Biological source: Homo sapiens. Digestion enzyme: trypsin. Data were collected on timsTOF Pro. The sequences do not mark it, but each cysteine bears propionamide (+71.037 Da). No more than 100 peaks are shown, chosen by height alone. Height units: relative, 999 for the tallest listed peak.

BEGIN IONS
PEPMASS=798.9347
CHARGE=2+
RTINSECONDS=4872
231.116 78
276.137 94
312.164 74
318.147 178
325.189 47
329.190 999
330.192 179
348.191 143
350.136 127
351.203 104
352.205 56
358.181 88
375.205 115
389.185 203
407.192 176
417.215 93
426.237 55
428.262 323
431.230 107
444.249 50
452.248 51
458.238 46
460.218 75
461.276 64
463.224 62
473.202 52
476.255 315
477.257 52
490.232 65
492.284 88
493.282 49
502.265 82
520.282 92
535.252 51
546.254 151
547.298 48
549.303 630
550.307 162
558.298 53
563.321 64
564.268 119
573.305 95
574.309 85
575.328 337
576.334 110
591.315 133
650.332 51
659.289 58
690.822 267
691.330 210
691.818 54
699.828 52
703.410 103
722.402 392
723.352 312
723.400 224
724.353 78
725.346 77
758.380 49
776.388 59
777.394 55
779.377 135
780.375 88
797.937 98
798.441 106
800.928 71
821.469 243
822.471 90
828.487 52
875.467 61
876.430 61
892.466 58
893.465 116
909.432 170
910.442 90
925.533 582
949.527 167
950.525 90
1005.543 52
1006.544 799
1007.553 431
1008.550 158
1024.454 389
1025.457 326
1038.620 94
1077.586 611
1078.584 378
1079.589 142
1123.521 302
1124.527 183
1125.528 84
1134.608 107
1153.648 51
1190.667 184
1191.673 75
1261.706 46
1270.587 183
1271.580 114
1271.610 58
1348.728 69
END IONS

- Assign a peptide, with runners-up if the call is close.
  FTSALAGQVFFVPGR
Confidence: 99%

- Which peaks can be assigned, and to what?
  [(231.116, "b2-18"), (312.164, "y3-17"), (318.147, "b3-18"), (329.190, "y3"), (330.192, "y3 isotope"), (375.205, "int QVF"), (389.185, "b4-18"), (407.192, "b4"), (428.262, "y4"), (492.284, "a5"), (493.282, "int VFFV"), (502.265, "b5-18"), (520.282, "b5"), (558.298, "y5-17"), (563.321, "a6"), (573.305, "b6-18"), (575.328, "y5"), (576.334, "y5 isotope"), (591.315, "b6"), (722.402, "y6"), (723.400, "y6 isotope"), (758.380, "b8-18"), (776.388, "b8"), (777.394, "b8 isotope"), (821.469, "y7"), (822.471, "y7 isotope"), (875.467, "b9"), (949.527, "y8"), (950.525, "y8 isotope"), (1006.544, "y9"), (1007.553, "y9 isotope"), (1008.550, "y9 2nd isotope"), (1077.586, "y10"), (1078.584, "y10 isotope"), (1079.589, "y10 2nd isotope"), (1190.667, "y11"), (1191.673, "y11 isotope"), (1261.706, "y12"), (1348.728, "y13")]

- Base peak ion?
  m/z 329.190 is identified as y3, representing the last 3 residues (PGR), charge 1+.

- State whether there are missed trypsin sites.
  Count: 0.

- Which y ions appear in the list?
  y3, y4, y5, y6, y7, y8, y9, y10, y11, y12 and y13.

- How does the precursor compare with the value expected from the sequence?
  Compared with the calculated m/z (798.9303), the error amounts to +5.5 ppm.